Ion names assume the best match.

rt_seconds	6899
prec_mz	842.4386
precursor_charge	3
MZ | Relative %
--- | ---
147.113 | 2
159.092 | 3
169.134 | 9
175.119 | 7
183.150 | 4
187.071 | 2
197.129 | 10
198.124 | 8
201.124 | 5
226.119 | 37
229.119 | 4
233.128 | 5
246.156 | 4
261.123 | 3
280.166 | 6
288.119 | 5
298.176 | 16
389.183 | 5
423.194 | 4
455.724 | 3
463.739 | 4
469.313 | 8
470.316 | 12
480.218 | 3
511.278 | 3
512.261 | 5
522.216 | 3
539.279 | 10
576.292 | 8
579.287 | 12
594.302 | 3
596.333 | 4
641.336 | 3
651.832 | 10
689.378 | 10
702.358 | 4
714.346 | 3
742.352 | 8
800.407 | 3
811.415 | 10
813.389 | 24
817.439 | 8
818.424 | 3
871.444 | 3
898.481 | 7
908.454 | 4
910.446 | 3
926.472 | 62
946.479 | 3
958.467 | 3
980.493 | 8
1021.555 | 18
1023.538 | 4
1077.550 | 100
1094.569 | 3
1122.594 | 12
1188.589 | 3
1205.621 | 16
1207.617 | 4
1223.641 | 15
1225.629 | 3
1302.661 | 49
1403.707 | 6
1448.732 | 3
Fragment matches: 175.119 -> y(1) +R, 246.156 -> y(2) +A, 576.292 -> y(5) +C(cam)AV, 689.378 -> y(6) +L, 817.439 -> y(7) +Q, 980.493 -> y(8) +Y, 1077.550 -> y(9) +P, 539.279 -> y(9)²⁺, 1302.661 -> y(11) +PQ, 651.832 -> y(11)²⁺, 1403.707 -> y(12) +T, 702.358 -> y(12)²⁺, 423.194 -> b(4), 480.218 -> b(5) +G, 579.287 -> b(6) +V, 742.352 -> b(7) +Y, 813.389 -> b(8) +A, 926.472 -> b(9) +L, 463.739 -> b(9)²⁺, 512.261 -> b(10)²⁺ +P, 1122.594 -> b(11) +V, 1223.641 -> b(12) +T, 1188.589 -> y(10)-NH3, 908.454 -> b(9)-H2O, 910.446 -> b(17)-NH3²⁺, 898.481 -> a(9), 169.134 -> internal-PV-CO, 197.129 -> internal-PV, 198.124 -> internal-PQ-CO, 201.124 -> internal-VT, 226.119 -> internal-PQ, 233.128 -> internal-PY-CO, 261.123 -> internal-PY, 280.166 -> internal-PVT-H2O, 298.176 -> internal-PVT, 389.183 -> internal-QPY
Rank 1: PSTHGVYALPVTPQPYQLC(cam)AVAR
Confidence: confident, 99%
Modified residues: carbamidomethylation on C19; Precursor error: +1.7 ppm; Bond coverage: 16 of 22; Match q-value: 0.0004

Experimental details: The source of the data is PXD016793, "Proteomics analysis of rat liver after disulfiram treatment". Species sampled: Rattus norvegicus. The sample: strain: Sprague-Dawley; material: liver; treatment: none (standard diet alone); dose: 0 mg/kg body weight; medium: standard diet; time: 12 weeks. The digesting enzyme was trypsin. The measurements used Q Exactive as the mass spectrometer and HCD for fragmentation.